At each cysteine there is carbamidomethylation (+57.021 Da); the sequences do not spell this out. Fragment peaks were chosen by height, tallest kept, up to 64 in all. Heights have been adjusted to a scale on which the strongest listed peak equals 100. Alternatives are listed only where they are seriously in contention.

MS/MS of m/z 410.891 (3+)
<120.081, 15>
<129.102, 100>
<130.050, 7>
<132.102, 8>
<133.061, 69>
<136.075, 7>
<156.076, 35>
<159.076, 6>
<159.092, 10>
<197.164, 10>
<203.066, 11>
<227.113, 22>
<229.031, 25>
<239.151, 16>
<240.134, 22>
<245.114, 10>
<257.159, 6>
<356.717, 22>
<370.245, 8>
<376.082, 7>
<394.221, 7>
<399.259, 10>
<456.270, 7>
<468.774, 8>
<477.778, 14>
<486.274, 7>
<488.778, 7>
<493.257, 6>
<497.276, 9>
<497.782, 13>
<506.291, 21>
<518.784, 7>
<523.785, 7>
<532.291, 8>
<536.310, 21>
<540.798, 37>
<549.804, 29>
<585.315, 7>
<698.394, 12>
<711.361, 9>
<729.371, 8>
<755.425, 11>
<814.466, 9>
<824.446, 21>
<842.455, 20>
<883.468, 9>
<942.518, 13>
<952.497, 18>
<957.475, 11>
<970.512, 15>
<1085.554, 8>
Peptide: KQIWRIEGSN
Confidence in the match: high, 99%
Intensity explained: 43%; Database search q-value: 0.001; Protein match: Gelsolin (GSN, P06396); Organism: Homo sapiens; Precursor neutral mass: 1229.651 Da; Order not fixed by the main ion series: K1-Q2, W4-R5, I6-E7
Annotation: 133.06 -> y1 | 257.16 -> b2 | 370.25 -> b3 | 356.72 -> b5++ | 477.78 -> b7++ | 506.29 -> b8++ | 549.80 -> b9++ | 203.07 -> y2-NH3 | 957.48 -> y8-NH3 | 1085.55 -> y9-NH3 | 239.15 -> b2-H2O | 240.13 -> b2-NH3 | 120.08 -> b2-H2O++ | 468.77 -> b7-H2O++ | 497.28 -> b8-H2O++ | 497.78 -> b8-NH3++ | 540.80 -> b9-H2O++ | 456.27 -> internal IWR | 585.32 -> internal WRIE | 159.09 -> Imm-W

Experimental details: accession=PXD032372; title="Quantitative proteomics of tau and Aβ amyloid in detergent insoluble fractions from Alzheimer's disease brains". In terms of species, the sample is from Homo sapiens. Sample details: material: frontal cortex; clinical group: Alzheimer's disease. The peptides result from digestion with Lys-N. Instrument and fragmentation method: Orbitrap Eclipse, HCD.